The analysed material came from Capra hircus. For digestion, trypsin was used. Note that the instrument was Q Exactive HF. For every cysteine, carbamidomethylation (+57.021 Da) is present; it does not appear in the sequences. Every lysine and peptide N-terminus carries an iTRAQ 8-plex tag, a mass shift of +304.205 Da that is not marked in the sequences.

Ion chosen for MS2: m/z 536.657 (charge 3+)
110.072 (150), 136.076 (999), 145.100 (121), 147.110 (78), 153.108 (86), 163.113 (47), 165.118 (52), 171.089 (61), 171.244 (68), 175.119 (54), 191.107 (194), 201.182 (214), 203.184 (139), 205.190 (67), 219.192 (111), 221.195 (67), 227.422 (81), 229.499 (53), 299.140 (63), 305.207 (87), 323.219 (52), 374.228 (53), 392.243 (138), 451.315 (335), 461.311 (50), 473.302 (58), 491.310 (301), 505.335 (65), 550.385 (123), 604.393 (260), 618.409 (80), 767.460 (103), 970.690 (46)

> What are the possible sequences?
1. SVIYYQVK (99%)

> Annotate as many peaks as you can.
136.08 = imm(Y), 451.32 = y1, 491.31 = b2, 604.39 = b3, 392.24 = b1, 550.39 = y2, 767.46 = b4, 473.30 = b2-H2O

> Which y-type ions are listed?
y1 and y2.

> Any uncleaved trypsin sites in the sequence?
It has none.